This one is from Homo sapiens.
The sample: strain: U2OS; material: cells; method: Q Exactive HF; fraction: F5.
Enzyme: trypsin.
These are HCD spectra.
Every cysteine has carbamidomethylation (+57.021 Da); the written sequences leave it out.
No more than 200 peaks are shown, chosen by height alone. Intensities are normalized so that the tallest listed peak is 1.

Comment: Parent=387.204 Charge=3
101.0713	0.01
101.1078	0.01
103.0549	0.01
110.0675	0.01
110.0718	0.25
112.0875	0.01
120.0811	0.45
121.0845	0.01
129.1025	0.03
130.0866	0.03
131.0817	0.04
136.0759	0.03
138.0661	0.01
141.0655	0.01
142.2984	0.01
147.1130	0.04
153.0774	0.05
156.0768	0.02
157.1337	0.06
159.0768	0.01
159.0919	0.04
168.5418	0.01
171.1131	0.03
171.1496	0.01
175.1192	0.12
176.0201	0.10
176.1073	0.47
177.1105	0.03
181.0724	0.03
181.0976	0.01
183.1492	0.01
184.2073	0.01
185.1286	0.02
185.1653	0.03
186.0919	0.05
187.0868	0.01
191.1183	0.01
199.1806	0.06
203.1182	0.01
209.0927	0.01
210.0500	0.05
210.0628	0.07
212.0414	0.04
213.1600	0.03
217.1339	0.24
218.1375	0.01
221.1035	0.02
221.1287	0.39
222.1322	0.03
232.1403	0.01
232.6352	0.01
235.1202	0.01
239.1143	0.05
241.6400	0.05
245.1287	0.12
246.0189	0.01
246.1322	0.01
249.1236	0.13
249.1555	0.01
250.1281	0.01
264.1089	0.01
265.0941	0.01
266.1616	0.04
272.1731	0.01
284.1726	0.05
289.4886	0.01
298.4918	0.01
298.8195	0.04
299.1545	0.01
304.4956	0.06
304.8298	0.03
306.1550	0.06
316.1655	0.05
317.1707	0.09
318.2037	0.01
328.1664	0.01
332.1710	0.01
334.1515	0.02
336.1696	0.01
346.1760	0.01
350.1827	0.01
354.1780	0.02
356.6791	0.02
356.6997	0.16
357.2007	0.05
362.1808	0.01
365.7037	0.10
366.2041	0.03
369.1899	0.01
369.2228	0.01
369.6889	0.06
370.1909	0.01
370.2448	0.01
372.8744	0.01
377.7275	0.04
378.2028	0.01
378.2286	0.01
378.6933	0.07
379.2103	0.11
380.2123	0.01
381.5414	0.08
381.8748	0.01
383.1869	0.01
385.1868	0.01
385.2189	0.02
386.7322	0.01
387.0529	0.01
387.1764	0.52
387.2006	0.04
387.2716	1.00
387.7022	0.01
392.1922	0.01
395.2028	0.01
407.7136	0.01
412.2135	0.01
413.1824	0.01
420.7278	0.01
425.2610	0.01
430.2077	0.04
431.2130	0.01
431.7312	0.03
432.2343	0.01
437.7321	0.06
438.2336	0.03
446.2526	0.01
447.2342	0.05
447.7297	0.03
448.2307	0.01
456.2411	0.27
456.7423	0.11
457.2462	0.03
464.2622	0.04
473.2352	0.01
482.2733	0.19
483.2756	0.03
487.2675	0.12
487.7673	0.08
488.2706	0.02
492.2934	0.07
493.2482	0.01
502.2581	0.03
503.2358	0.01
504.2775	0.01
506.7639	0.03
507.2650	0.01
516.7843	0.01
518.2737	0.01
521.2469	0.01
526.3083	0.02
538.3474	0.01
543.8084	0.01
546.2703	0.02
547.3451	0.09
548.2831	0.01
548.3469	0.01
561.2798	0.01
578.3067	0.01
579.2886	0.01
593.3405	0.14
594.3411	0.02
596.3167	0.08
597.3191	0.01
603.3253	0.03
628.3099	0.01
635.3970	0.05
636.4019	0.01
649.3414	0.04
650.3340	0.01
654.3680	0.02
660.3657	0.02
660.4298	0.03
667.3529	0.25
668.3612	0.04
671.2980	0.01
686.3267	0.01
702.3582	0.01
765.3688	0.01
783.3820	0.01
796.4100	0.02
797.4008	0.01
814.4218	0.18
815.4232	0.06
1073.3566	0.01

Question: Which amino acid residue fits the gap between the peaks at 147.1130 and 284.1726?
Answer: Between the peaks lies a gap of 137.0596, matching histidine (H), for which the residue mass is 137.0589.

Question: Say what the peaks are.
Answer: 147.1130 is y1+, 284.1726 is y2+, 385.2189 is y3+, 482.2733 is y4+, 241.6400 is y4++, 596.3167 is y5+, 667.3529 is y6+, 814.4218 is y7+, 407.7136 is y7++, 456.2411 is y8++, 304.4956 is y8+++, 506.7639 is y9++, 249.1236 is b2+, 346.1760 is b3+, 493.2482 is b4+, 129.1025 is y1-H2O+, 130.0866 is y1-NH3+, 266.1616 is y2-H2O+, 464.2622 is y4-H2O+, 232.6352 is y4-H2O++, 578.3067 is y5-H2O+, 579.2886 is y5-NH3+, 649.3414 is y6-H2O+, 796.4100 is y7-H2O+, 797.4008 is y7-NH3+, 447.2342 is y8-H2O++, 447.7297 is y8-NH3++, 328.1664 is b3-H2O+, 546.2703 is b5-H2O+, 221.1287 is a2+, 387.2006 is p+++, 217.1339 is int. PF-CO, 221.1035 is int. TH-H2O, 239.1143 is int. TH, 245.1287 is int. PF, 316.1655 is int. PFA, 336.1696 is int. PTH, 430.2077 is int. PFAN, 628.3099 is int. PFANPT, 101.1078 is immonium K, 110.0718 is immonium H, 120.0811 is immonium F, 121.0845 is immonium F M+1, 218.1375 is int. PF-CO M+1, 222.1322 is a2+ M+1, 246.1322 is int. PF M+1, 250.1281 is b2+ M+1, 304.8298 is y8+++ M+1, 431.2130 is int. PFAN M+1, 448.2307 is y8-NH3++ M+1, 456.7423 is y8++ M+1, 457.2462 is y8++ M+2, 483.2756 is y4+ M+1, 507.2650 is y9++ M+1, 597.3191 is y5+ M+1, 668.3612 is y6+ M+1, 815.4232 is y7+ M+1

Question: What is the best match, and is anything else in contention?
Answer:
* FTPFANPTHK: almost certain, 99%